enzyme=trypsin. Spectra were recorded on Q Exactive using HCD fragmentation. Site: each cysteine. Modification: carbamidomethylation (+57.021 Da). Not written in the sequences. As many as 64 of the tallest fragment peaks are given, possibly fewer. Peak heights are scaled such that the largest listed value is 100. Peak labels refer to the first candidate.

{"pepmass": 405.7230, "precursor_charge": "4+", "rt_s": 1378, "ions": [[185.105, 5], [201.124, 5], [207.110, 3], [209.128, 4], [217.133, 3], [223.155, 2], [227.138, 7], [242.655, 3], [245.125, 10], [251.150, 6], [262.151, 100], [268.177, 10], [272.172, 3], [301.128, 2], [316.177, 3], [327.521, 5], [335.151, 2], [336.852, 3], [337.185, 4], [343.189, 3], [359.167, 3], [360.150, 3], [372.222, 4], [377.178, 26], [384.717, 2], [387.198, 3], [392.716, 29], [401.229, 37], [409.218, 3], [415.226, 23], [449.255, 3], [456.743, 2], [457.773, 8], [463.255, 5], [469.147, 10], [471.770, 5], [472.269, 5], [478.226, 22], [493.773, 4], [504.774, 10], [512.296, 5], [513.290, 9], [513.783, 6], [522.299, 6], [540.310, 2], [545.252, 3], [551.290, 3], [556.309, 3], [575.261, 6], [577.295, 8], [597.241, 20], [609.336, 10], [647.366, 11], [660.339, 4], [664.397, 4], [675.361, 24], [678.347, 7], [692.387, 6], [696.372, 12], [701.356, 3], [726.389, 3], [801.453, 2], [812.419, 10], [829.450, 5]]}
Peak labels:
y2 +SR: 262.151
y3 +D: 377.178
y4 +T: 478.226
y5 +V: 577.295
y6 +T: 678.347
b5: 692.387
b6 +H: 829.450
b6^2+: 415.226
b7^2+ +L: 471.770
b8^2+ +T: 522.299
y2-NH3: 245.125
y3-H2O: 359.167
y3-NH3: 360.150
y6-H2O: 660.339
b2-NH3: 268.177
b4-NH3: 512.296
b5-NH3: 675.361
b6-NH3: 812.419
b7-NH3^2+: 463.255
b8-H2O^2+: 513.290
b8-NH3^2+: 513.783
a5: 664.397
a6: 801.453
internal TV: 201.124
internal HL-CO: 223.155
internal HL: 251.150
internal YH: 301.128
internal RPF: 401.229
internal PFYH: 545.252
b7^2+ iso1: 472.269
Best candidate: KRPFYHLTVTDSR
P(correct): 0.99
Calculated monoisotopic mass: 1618.8580 Da
Precursor error: +3.0 ppm
Share of listed intensity explained: 65%
Bonds covered: 7 of 12
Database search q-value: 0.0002
Order not fixed by the main ion series: K1-Y5, S12-R13